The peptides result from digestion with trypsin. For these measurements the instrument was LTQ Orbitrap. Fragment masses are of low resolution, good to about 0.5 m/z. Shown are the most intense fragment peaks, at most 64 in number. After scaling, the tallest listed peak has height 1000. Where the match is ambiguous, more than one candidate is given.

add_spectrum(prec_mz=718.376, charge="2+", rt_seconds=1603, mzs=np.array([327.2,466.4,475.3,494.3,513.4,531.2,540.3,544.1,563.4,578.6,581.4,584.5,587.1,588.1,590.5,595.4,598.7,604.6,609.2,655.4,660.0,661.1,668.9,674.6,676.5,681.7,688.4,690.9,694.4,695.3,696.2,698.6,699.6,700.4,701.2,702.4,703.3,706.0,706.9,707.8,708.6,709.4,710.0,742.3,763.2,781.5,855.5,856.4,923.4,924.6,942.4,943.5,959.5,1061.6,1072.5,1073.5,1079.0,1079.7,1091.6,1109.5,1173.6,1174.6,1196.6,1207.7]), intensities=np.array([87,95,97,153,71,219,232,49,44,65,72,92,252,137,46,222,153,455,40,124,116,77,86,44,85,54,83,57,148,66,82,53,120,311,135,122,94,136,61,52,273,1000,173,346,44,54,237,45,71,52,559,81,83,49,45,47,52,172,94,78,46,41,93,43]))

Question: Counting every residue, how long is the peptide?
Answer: A total of 15 residues.

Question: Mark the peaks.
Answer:
y_3: 327.2
a_5: 466.4
b_5: 494.3
y_5: 513.4
y_11^2: 540.3
b_6-H2O: 563.4
b_6: 581.4
y_6: 584.5
y_13-H2O^2: 595.4
y_13^2: 604.6
y_7: 655.4
y_14-H2O^2: 660.0
y_14^2: 668.9
b_7: 694.4
b_7 M+1: 695.3
parent-H2O^2: 709.4
y_8: 742.3
b_8: 781.5
y_9: 855.5
y_9 M+1: 856.4
b_10: 923.4
y_10: 942.4
y_10 M+1: 943.5
y_11-H2O: 1061.6
y_11: 1079.7
b_12-H2O: 1091.6
b_12: 1109.5
b_13: 1196.6
y_13: 1207.7

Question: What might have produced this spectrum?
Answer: VEGAHSLSAASVSSK(+6)
ID confidence: confident
Alternatives: none found

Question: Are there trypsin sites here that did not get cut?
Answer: Zero.